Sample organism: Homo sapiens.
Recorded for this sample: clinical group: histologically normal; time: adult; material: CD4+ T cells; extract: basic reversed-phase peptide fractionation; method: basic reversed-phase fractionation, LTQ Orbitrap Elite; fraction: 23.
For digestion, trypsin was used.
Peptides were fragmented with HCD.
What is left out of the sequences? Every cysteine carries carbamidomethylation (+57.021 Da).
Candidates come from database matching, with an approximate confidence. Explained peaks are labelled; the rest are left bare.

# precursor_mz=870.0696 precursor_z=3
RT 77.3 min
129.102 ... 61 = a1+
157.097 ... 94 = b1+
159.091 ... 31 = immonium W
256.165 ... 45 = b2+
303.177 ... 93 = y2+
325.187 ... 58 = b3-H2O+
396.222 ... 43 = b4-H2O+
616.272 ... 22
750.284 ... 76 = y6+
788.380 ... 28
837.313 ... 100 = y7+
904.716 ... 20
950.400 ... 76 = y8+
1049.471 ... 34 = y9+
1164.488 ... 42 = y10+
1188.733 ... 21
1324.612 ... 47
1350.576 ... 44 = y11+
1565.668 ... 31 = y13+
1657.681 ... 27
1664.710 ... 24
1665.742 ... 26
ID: (carb)-LVSASTDNIVSQWDVLSGDCDQR, 99%
Modifications: carbamylation on the N-terminus
Molecular formula: C107H170N32O42S
Mass error: -0.1 ppm
Observed mass: 2607.187 Da
Order not fixed by the main ion series: S3-V10, S11-Q12, G18-D21, Q22-R23